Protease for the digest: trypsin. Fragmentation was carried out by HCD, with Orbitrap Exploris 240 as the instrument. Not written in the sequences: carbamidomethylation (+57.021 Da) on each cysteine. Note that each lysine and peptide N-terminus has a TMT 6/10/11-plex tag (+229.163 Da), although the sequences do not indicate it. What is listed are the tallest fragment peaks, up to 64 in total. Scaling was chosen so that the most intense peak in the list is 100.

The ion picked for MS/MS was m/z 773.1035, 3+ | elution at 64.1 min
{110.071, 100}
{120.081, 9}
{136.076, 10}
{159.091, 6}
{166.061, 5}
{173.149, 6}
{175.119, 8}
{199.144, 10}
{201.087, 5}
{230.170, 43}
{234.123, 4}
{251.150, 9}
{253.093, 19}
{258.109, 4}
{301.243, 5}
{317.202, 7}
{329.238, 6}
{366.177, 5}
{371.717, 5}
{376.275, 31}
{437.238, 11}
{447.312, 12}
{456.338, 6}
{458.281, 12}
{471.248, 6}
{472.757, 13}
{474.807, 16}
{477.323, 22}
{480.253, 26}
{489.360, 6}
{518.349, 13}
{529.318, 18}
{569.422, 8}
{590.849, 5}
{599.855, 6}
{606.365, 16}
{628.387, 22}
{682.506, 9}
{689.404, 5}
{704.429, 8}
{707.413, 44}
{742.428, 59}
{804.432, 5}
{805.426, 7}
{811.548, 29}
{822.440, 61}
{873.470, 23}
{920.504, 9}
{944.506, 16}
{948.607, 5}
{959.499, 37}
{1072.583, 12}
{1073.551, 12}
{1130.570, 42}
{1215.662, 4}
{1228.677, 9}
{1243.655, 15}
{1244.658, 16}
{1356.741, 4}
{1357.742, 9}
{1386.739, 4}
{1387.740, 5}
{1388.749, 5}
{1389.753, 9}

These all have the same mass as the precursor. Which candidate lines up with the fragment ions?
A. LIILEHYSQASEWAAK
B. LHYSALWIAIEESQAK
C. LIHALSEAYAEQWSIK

A, which is LIILEHYSQASEWAAK. Match counts for b and y ions: 12 for A, 3 for B and 3 for C.

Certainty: very high
Marked peaks: y1 = 376.28 | y2 = 447.31 | y3 = 518.35 | y4 = 704.43 | y6 = 920.50 | b2 = 456.34 | b3 = 569.42 | b4 = 682.51 | b5 = 811.55 | b6 = 948.61 | b6²⁺ = 474.81 | b8²⁺ = 599.86 | b8-H2O²⁺ = 590.85 | immonium H = 110.07 | immonium Y = 136.08 | immonium W = 159.09 | whole tag = 230.17
Probably mixed in: VEAVNMAEGIIHDTETK [z=3] - b2 = 458.28 | y2 = 477.32 | b3 = 529.32 | y3 = 606.37 | b4 = 628.39 | y4 = 707.41 | b5 = 742.43 | y5 = 822.44 | b6 = 873.47 | b7 = 944.51 | y6 = 959.50 | y7 = 1072.58 | b8 = 1073.55 | b9 = 1130.57 | b10 = 1243.66 | b11 = 1356.74